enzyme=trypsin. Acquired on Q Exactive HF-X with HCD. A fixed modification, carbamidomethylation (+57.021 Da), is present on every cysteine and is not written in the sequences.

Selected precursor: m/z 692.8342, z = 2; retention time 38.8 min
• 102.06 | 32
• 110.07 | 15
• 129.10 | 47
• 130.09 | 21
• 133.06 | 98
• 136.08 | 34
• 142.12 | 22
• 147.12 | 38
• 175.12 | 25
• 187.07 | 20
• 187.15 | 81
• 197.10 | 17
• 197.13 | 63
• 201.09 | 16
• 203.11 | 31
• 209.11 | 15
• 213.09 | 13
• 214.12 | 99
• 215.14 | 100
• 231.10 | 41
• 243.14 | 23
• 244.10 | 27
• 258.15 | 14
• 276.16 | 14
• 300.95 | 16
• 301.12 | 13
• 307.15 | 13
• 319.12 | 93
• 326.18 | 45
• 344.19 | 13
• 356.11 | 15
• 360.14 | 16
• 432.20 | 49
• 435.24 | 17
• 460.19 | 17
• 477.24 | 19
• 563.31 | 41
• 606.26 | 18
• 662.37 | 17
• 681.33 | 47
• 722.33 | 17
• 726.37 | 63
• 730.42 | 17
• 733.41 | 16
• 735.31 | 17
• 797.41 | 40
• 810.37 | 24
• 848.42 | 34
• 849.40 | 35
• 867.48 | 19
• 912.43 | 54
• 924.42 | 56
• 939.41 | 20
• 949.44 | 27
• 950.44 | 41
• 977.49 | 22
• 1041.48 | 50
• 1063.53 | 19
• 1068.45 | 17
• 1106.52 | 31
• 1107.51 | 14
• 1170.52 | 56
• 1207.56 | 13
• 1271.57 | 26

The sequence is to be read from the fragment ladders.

The neutral mass of the precursor (m/z 692.8342, 2+) is 1383.654 Da.

In the y series, reading runs from the C-terminus and begins at water plus a proton (19.018):
y1 175.12: +156.10 = R
y3 435.24: +260.12 = maybe L/I + M(+15.99), or P + Y; order not shown
y4 563.31: +128.07 = Q
y5 726.37: +163.06 = Y
y6 797.41: +71.04 = A
y7 912.43: +115.02 = D
y8 1041.48: +129.05 = E
y9 1170.52: +129.04 = E
y10 1271.57: +101.05 = T
Beyond the last y ion, up to the whole peptide (MH+): 113.09 = L/I

From a start of one proton (1.007), the b ions read from the N-terminal end:
b2 215.14: +214.13 = maybe L/I + T; order not shown
b3 344.19: +129.05 = E

Sequence with mass gaps: LTEEDAYQ<gap 260.12>R. L is written for L/I.

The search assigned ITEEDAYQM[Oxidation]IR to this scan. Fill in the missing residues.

260.12 = M[Oxidation]I (calculated 260.119)
Total: 1383.634 Da calculated, 1383.654 Da from the precursor.

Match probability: 0.99
Peaks accounted for:
m/z 215.14: b2
m/z 187.15: a2
m/z 197.13: b2-H2O
m/z 726.37: y5
m/z 1170.52: y9
m/z 912.43: y7
m/z 1041.48: y8
m/z 326.18: b3-H2O
m/z 563.31: y4
m/z 797.41: y6
m/z 136.08: imm Y
m/z 102.06: imm E
m/z 1106.52: y9-CH4SO
m/z 1271.57: y10
m/z 175.12: y1
m/z 435.24: y3
m/z 662.37: y5-CH4SO
m/z 360.14: internal-TEE
m/z 733.41: y6-CH4SO
m/z 344.19: b3